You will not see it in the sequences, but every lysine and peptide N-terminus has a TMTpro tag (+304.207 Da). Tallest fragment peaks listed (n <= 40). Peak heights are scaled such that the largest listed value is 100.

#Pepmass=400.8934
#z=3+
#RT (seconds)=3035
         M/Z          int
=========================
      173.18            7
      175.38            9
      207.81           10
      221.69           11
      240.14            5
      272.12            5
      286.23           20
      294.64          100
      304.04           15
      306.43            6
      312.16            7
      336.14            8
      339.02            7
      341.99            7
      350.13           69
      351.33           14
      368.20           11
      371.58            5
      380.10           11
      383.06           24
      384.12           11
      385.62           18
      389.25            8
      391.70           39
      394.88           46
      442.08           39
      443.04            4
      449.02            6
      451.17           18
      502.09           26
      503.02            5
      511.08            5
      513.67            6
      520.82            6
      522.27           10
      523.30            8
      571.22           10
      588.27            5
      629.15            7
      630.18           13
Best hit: HEQVVER
Certainty: fairly high
Modifications: only the fixed ones
Chemical formula: C45[13C]7H86N14[15N]2O16
Calculated mass: 1199.6583 Da
Precursor mass error: +0.0 ppm
Bonds covered: 5 of 6
From protein: Kinetochore protein Spc24 (SPC24, Q8NBT2)
Position in protein: 34-40
Precursor neutral mass: 1199.658 Da
Order taken from the database: none
Annotated peaks: 304.04 -> y2, 502.09 -> y4, 630.18 -> y5, 380.10 -> y6++, 442.08 -> b1, 221.69 -> b1++, 571.22 -> b2, 286.23 -> b2++, 350.13 -> b3++, 513.67 -> b6++, 394.88 -> p-H2O+++, 443.04 -> b1 M+1, 503.02 -> y4 M+1

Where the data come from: Derived from Homo sapiens. Experimental condition: strain: THP-1; material: cells, anti-FLAG immunoprecipitate; treatment: anti-FLAG pull-down; mixed bait: parental, FLAG-KANSL2, FLAG-KANSL3, FLAG-KAT8. Digestion protease: trypsin. Spectra from Orbitrap Fusion Lumos, fragmentation method CID. Fragment m/z values are accurate only to about 0.5.